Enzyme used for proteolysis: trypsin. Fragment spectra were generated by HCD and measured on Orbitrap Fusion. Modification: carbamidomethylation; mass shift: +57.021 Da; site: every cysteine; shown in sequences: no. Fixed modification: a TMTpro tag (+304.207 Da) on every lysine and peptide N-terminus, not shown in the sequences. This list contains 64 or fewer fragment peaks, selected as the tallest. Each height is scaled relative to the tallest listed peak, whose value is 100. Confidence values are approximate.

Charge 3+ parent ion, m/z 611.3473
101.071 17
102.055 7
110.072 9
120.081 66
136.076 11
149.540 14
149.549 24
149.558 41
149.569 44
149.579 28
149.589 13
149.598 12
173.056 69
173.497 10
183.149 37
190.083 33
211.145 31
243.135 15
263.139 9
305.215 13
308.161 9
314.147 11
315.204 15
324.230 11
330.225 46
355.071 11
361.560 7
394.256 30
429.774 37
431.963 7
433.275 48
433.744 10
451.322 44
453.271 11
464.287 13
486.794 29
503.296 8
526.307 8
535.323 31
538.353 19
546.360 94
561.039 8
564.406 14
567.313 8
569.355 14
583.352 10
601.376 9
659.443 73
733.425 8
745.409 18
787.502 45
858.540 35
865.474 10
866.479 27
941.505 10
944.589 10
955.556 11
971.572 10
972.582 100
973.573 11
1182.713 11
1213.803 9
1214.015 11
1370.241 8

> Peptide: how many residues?
Its length is 14 residues.

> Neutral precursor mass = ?
A neutral mass of 1831.020 Da follows from (m/z − 1.00728) × 3.

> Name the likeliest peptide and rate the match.
1. QLLQANPILEAFGN: near certain, 98%

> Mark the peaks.
- y2, 190.083
- b1, 433.275
- b2, 546.360
- b3, 659.443
- b4, 787.502
- b5, 858.540
- b6, 972.582
- b8, 1182.713
- y2-NH3, 173.056
- b6-NH3, 955.556
- a6, 944.589
- int. QAN, 314.147
- int. PIL, 324.230
- int. PILE, 453.271
- immonium Q, 101.071
- immonium E, 102.055
- immonium F, 120.081
- cleaved tag, 305.215

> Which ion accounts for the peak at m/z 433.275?
m/z 433.275 is assigned as b1, that is, the first residue (Q), charge 1+.

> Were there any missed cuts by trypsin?
None were missed.